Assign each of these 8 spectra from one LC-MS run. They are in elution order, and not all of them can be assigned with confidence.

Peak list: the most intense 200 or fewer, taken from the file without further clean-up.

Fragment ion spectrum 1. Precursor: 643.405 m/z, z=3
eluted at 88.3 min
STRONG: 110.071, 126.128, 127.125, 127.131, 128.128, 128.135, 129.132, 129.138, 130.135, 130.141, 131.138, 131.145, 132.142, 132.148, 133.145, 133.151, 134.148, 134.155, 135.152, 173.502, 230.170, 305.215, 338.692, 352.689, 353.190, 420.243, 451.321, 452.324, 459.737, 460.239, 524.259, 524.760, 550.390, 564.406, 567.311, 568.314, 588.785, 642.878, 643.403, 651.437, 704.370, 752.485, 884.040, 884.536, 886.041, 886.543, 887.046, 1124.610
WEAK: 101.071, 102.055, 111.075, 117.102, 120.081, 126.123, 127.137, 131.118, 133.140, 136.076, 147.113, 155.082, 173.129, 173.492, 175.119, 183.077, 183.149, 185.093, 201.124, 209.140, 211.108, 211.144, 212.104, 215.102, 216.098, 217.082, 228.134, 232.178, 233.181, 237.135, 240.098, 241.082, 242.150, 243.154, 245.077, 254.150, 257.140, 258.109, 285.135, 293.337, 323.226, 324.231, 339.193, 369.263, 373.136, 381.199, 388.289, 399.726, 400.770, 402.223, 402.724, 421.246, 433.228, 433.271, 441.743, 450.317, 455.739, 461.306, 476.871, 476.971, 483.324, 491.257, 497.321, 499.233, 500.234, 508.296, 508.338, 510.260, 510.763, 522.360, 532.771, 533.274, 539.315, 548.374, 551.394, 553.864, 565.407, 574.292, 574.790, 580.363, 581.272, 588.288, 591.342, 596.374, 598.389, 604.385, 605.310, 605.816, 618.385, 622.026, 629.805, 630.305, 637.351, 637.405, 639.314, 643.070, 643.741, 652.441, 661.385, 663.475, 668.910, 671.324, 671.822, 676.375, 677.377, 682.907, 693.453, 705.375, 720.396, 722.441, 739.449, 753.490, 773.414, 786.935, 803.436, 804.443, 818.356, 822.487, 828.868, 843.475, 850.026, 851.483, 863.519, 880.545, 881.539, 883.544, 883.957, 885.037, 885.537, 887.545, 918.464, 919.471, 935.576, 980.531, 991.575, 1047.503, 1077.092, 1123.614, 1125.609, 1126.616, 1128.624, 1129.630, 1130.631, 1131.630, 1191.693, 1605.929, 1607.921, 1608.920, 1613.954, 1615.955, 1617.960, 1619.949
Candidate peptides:
1. [+304.2071]-K[+304.2071]QQIEELK[+304.2071] | 60%
2. [+304.2071]-K[+304.2071]QQLEELK[+304.2071] | 30%
Fragment annotation, taking the likeliest candidate: 451.321 [y1]; 131.145 [reporter]; 129.138 [reporter]; 128.128 [reporter]; 130.135 [reporter]; 127.131 [reporter]; 129.132 [reporter]; 132.148 [reporter]; 134.148 [reporter]; 130.141 [reporter]; 133.145 [reporter]; 127.125 [reporter]; 133.151 [reporter]; 135.152 [reporter]; 131.138 [reporter]; 132.142 [reporter]; 134.155 [reporter]; 126.128 [reporter]; 128.135 [reporter]; 643.403 [parent+++]; 564.406 [y2]; 452.324 [y1 isotope]; 305.215 [intact tag]; 682.907 [b6++]; 497.321 [b3++]; 643.741 [parent+++ isotope]; 739.449 [b7++]; 101.071 [immonium Q]; 822.487 [y4]; 565.407 [y2 isotope]; 553.864 [b4++]; 935.576 [y5]; 127.137 [reporter]; 1191.693 [y7]; 102.055 [immonium E]; 618.385 [b5++]; 369.263 [b1++]; 693.453 [y3]; 126.123 [reporter]; 133.140 [reporter]; 637.405 [parent-H2O+++]
Looks chimeric with: [+304.2071]-DFHVDEQTTVK[+304.2071]/3 at m/z 643.02, with 550.390 [y2]; 567.311 [b2]; 651.437 [y3]; 704.370 [b3]; 752.485 [y4]; 803.436 [b4]; 880.545 [y5]; 918.464 [b5]; 1047.503 [b6]; 1124.610 [y7]

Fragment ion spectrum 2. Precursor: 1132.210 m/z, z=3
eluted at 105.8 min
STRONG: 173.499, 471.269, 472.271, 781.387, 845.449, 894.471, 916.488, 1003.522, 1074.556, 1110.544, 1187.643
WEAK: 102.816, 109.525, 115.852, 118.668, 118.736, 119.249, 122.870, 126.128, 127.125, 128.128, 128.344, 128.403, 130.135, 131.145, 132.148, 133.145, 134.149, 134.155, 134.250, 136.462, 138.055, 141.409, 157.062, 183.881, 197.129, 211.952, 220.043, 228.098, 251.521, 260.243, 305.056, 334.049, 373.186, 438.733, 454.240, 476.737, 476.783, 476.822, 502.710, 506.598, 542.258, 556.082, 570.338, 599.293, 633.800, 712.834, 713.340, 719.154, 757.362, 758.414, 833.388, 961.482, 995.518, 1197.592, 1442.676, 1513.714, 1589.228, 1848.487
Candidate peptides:
1. [+304.2071]-AGC[+57.0215]STITDSSSAASTSSSSSAIASASSTVPAGAR | 90%
Fragment annotation: 471.269 [y5]; 1074.556 [y12]; 894.471 [b6]; 1003.522 [y11]; 845.449 [y9]; 1187.643 [y13]; 1110.544 [b8]; 781.387 [b5]; 472.271 [y5 isotope]; 916.488 [y10]; 758.414 [y8]; 995.518 [b7]; 1513.714 [b13]; 1442.676 [b12]; 454.240 [y5-NH3]; 132.148 [reporter]; 570.338 [y6]; 128.128 [reporter]; 130.135 [reporter]; 134.155 [reporter]; 134.149 [reporter]; 127.125 [reporter]; 197.129 [internal-VP]; 131.145 [reporter]; 126.128 [reporter]; 133.145 [reporter]

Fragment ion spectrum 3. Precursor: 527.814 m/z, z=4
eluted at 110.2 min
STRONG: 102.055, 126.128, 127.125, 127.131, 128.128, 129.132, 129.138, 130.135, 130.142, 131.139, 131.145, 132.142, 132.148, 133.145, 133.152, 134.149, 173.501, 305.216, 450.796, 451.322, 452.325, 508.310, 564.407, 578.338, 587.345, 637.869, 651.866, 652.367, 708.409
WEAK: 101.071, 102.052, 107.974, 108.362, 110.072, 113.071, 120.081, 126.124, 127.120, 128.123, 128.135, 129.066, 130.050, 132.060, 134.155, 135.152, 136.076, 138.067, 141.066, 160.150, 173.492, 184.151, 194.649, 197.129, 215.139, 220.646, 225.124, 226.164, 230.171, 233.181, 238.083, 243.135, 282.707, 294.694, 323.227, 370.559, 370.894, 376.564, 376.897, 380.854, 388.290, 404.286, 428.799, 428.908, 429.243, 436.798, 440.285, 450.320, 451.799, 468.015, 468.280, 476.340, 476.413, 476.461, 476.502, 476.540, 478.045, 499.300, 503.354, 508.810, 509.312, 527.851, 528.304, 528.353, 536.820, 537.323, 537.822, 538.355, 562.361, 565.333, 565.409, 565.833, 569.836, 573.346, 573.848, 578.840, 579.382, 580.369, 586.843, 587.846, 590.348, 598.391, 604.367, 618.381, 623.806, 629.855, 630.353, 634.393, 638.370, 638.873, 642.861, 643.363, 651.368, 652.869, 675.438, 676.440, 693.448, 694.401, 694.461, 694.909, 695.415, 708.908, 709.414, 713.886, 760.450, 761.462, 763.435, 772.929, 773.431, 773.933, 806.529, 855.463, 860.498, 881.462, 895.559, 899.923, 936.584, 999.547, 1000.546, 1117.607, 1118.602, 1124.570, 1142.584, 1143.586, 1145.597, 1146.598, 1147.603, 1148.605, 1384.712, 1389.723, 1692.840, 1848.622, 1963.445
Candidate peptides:
1. [+304.2071]-YK[+304.2071]DGTELELK[+304.2071] | 99%
Fragment annotation: 451.322 [y1]; 651.866 [b6++]; 652.367 [b6++ isotope]; 564.407 [y2]; 133.152 [reporter]; 129.138 [reporter]; 128.128 [reporter]; 130.135 [reporter]; 508.310 [b3++]; 127.131 [reporter]; 133.145 [reporter]; 131.145 [reporter]; 132.148 [reporter]; 578.338 [b5-H2O++]; 130.142 [reporter]; 127.125 [reporter]; 129.132 [reporter]; 131.139 [reporter]; 132.142 [reporter]; 450.796 [b2++]; 134.149 [reporter]; 708.409 [b7++]; 587.345 [b5++]; 126.128 [reporter]; 452.325 [y1 isotope]; 102.055 [immonium E]; 305.216 [intact tag]; 134.155 [reporter]; 536.820 [b4++]; 708.908 [b7++ isotope]; 128.135 [reporter]; 587.846 [b5++ isotope]; 652.869 [b6++ 2nd isotope]; 135.152 [reporter]; 243.135 [internal-EL]; 772.929 [b8++]; 693.448 [y3]; 773.431 [b8++ isotope]; 565.409 [y2 isotope]; 508.810 [b3++ isotope]; 675.438 [y3-H2O]; 578.840 [b5-H2O++ isotope]; 215.139 [internal-EL-CO]; 537.323 [b4++ isotope]; 468.280 [b1]; 642.861 [b6-H2O++]; 136.076 [immonium Y]; 773.933 [b8++ 2nd isotope]; 643.363 [b6-H2O++ isotope]; 282.707 [y2++]; 509.312 [b3++ 2nd isotope]; 676.440 [y3-H2O isotope]; 806.529 [y4]; 440.285 [a1]; 709.414 [b7++ 2nd isotope]; 225.124 [internal-EL-H2O]; 226.164 [y1++]; 537.822 [b4++ 2nd isotope]; 128.123 [reporter]; 126.124 [reporter]; 499.300 [b3-H2O++]; 127.120 [reporter]

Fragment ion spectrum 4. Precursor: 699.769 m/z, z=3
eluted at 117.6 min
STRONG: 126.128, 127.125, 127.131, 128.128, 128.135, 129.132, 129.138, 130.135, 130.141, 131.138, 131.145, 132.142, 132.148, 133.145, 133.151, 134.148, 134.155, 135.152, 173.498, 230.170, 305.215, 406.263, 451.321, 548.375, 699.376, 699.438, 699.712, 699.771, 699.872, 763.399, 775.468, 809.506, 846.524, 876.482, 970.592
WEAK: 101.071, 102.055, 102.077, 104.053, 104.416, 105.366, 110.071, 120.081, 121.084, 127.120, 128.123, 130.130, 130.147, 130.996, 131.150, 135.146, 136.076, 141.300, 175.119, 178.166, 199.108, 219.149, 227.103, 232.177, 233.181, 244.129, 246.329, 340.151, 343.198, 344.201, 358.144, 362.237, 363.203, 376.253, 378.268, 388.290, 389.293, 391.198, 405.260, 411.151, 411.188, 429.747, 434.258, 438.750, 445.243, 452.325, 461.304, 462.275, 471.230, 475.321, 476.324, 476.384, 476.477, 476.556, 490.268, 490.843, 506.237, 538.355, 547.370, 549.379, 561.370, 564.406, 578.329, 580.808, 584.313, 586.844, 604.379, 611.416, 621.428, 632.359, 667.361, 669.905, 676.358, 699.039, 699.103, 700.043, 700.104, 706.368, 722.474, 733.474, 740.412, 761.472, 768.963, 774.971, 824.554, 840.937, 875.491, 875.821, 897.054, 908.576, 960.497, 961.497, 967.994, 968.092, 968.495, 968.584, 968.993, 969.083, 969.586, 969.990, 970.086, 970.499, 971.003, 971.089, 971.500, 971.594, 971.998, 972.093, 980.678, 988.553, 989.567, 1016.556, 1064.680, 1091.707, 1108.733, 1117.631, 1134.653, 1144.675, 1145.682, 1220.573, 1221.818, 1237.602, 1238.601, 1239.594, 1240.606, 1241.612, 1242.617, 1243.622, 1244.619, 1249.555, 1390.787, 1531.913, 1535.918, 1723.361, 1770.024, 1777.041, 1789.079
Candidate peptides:
1. [+304.2071]-TPEMIIQK[+304.2071]PK[+304.2071] | 99%
Fragment annotation: 133.151 [reporter]; 131.145 [reporter]; 548.375 [y2]; 128.128 [reporter]; 127.131 [reporter]; 129.138 [reporter]; 132.148 [reporter]; 130.135 [reporter]; 699.771 [parent+++]; 129.132 [reporter]; 130.141 [reporter]; 131.138 [reporter]; 133.145 [reporter]; 132.142 [reporter]; 451.321 [y1]; 127.125 [reporter]; 126.128 [reporter]; 134.148 [reporter]; 134.155 [reporter]; 135.152 [reporter]; 406.263 [b1]; 128.135 [reporter]; 763.399 [b4]; 846.524 [y9++]; 775.468 [b8++]; 305.215 [intact tag]; 876.482 [b5]; 989.567 [b6]; 632.359 [b3]; 1221.818 [y5]; 358.144 [internal-PEM]; 611.416 [y5++]; 1117.631 [b7]; 490.843 [y3++]; 471.230 [internal-PEMI]; 549.379 [y2 isotope]; 452.325 [y1 isotope]; 980.678 [y3]; 584.313 [internal-PEMII]; 128.123 [reporter]; 700.104 [parent+++ isotope]; 378.268 [a1]; 475.321 [a2]; 733.474 [y7++]; 1531.913 [b8-H2O]; 130.130 [reporter]; 1108.733 [y4]; 104.053 [immonium M]; 127.120 [reporter]; 1091.707 [y4-NH3]; 476.324 [a2 isotope]; 135.146 [reporter]; 131.150 [reporter]; 101.071 [immonium Q]; 130.147 [reporter]; 102.055 [immonium E]

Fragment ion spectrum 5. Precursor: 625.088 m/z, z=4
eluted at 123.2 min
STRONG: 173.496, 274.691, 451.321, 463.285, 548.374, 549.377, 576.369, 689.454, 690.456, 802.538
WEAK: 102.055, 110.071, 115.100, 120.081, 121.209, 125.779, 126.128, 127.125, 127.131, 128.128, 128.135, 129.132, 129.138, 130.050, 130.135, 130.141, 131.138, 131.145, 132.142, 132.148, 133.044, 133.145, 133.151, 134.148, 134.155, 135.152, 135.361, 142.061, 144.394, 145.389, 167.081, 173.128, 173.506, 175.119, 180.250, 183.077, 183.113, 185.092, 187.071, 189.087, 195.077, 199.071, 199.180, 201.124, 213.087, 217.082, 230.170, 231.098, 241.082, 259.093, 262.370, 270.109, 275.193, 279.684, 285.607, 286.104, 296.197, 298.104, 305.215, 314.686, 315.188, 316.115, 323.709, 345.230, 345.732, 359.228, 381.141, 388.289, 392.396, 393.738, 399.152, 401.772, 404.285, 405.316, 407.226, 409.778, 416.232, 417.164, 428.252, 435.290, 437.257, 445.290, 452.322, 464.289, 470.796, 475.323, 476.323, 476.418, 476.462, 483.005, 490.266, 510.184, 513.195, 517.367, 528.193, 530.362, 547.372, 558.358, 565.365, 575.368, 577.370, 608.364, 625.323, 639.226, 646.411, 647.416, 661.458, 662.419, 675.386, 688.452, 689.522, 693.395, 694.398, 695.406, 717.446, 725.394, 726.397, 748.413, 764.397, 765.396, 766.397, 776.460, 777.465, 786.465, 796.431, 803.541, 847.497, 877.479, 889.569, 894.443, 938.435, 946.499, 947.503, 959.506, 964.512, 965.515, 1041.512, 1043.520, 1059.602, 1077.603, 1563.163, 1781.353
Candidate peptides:
1. [+304.2071]-GTILISSEEGETEANNPK[+304.2071] | 99%
Fragment annotation: 548.374 [y2]; 689.454 [b4]; 576.369 [b3]; 451.321 [y1]; 463.285 [b2]; 274.691 [y2++]; 802.538 [b5]; 690.456 [b4 isotope]; 549.377 [y2 isotope]; 128.128 [reporter]; 132.148 [reporter]; 129.138 [reporter]; 133.151 [reporter]; 127.131 [reporter]; 133.145 [reporter]; 129.132 [reporter]; 127.125 [reporter]; 131.145 [reporter]; 134.148 [reporter]; 305.215 [intact tag]; 577.370 [b3 isotope]; 130.141 [reporter]; 131.138 [reporter]; 130.135 [reporter]; 128.135 [reporter]; 102.055 [immonium E]; 134.155 [reporter]; 231.098 [internal-ET]; 889.569 [b6]; 847.497 [y5]; 132.142 [reporter]; 126.128 [reporter]; 217.082 [internal-SE]; 661.458 [a4]; 776.460 [y4]; 213.087 [internal-ET-H2O]; 187.071 [internal-EG]; 135.152 [reporter]; 558.358 [b3-H2O]; 275.193 [y2++ isotope]; 241.082 [internal-EE-H2O]; 803.541 [b5 isotope]; 298.104 [internal-EEG-H2O]; 417.164 [internal-EGET]; 662.419 [y3]; 173.128 [internal-IS-CO]; 259.093 [internal-EE]; 199.071 [internal-SE-H2O]; 530.362 [y2-H2O]; 435.290 [a2]; 777.465 [y4 isotope]; 201.124 [internal-IS]; 316.115 [internal-EEG]; 189.087 [internal-SE-CO]; 464.289 [b2 isotope]; 452.322 [y1 isotope]; 959.506 [y6-NH3]; 183.113 [internal-IS-H2O]
Looks chimeric with: [+304.2071]-VLEAC[+57.0215]SIAC[+57.0215]NK[+304.2071]/3 at m/z 625.01, with 517.367 [b2]; 565.365 [y2]; 646.411 [b3]; 717.446 [b4]; 725.394 [y3]; 796.431 [y4]; 877.479 [b5]; 964.512 [b6]; 1077.603 [b7]

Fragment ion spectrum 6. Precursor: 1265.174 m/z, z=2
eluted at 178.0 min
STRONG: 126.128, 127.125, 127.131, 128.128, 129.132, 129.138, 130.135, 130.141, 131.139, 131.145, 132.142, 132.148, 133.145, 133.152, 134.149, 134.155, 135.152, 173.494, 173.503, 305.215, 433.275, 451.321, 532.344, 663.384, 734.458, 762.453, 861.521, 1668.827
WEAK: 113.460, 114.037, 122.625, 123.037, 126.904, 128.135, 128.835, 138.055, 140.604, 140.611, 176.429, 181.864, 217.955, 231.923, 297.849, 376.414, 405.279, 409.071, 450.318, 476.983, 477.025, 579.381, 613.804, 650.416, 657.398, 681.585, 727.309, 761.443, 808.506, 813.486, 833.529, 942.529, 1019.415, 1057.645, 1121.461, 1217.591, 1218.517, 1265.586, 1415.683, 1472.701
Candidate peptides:
1. [+304.2071]-QVMVVPVGPTC[+57.0215]DEYAQK[+304.2071] | 99%
Fragment annotation: 762.453 [b4]; 861.521 [b5]; 663.384 [b3]; 130.135 [reporter]; 532.344 [b2]; 129.138 [reporter]; 433.275 [b1]; 131.145 [reporter]; 133.152 [reporter]; 132.148 [reporter]; 127.131 [reporter]; 451.321 [y1]; 133.145 [reporter]; 128.128 [reporter]; 1668.827 [y12]; 134.149 [reporter]; 129.132 [reporter]; 127.125 [reporter]; 132.142 [reporter]; 126.128 [reporter]; 130.141 [reporter]; 131.139 [reporter]; 135.152 [reporter]; 134.155 [reporter]; 734.458 [a4]; 305.215 [intact tag]; 650.416 [y3]; 128.135 [reporter]; 579.381 [y2]; 1217.591 [y7]; 942.529 [y5]; 1472.701 [y10]; 1415.683 [y9]; 813.486 [y4]; 833.529 [a5]; 1057.645 [b7]; 405.279 [a1]

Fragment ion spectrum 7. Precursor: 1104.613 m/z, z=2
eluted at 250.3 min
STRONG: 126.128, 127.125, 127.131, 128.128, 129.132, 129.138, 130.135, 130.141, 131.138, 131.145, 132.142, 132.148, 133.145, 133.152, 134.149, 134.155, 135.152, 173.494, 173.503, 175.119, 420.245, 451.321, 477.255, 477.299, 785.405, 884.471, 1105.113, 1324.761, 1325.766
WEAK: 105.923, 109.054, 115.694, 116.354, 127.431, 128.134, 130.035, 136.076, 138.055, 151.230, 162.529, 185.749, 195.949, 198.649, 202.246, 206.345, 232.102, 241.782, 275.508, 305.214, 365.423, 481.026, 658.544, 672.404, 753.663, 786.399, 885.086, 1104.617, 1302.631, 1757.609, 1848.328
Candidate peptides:
1. [+304.2071]-DTTYVPNLLSQPSSLIR | 90%
Fragment annotation: 131.145 [reporter]; 128.128 [reporter]; 129.138 [reporter]; 133.152 [reporter]; 127.125 [reporter]; 1324.761 [y12]; 134.149 [reporter]; 1325.766 [y12 isotope]; 131.138 [reporter]; 785.405 [b4]; 135.152 [reporter]; 134.155 [reporter]; 133.145 [reporter]; 126.128 [reporter]; 132.148 [reporter]; 132.142 [reporter]; 129.132 [reporter]; 127.131 [reporter]; 130.135 [reporter]; 130.141 [reporter]; 420.245 [b1]; 884.471 [b5]; 175.119 [y1]; 1104.617 [parent++]; 128.134 [reporter]; 672.404 [y6]; 305.214 [intact tag]; 136.076 [immonium Y]

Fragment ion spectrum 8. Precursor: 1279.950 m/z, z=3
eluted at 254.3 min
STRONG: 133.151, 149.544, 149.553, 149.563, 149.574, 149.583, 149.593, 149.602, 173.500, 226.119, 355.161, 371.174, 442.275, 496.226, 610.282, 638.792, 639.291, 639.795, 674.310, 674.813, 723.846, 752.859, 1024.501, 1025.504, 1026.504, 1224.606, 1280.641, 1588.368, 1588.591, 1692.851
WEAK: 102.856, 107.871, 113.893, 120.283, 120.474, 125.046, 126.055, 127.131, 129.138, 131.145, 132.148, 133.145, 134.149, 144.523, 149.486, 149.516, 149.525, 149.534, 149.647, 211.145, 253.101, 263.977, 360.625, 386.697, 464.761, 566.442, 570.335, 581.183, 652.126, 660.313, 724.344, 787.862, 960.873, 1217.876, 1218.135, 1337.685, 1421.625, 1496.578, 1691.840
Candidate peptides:
1. [+304.2071]-HQC[+57.0215]TC[+57.0215]IDGAVGC[+57.0215]IPLC[+57.0215]PQELSLPNLGC[+57.0215]PNPR | 90%
Fragment annotation: 1024.501 [y9]; 638.792 [b8++]; 674.310 [b9++]; 674.813 [b9++ isotope]; 1025.504 [y9 isotope]; 371.174 [internal-C[+57.0215]IP]; 723.846 [b10++]; 496.226 [b5++]; 639.291 [internal-PNLGC[+57.0215]P]; 442.275 [b1]; 355.161 [internal-PQE]; 610.282 [b7++]; 1026.504 [y9 2nd isotope]; 133.151 [reporter]; 724.344 [b10++ isotope]; 133.145 [reporter]; 131.145 [reporter]; 570.335 [b2]; 127.131 [reporter]; 129.138 [reporter]; 132.148 [reporter]; 134.149 [reporter]

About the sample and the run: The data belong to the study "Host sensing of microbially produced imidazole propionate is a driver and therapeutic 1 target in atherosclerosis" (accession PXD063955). The origin of the sample is Mus musculus. The enzyme used for digestion was trypsin. Peptides were fragmented with HCD and the spectra were recorded on Orbitrap Fusion.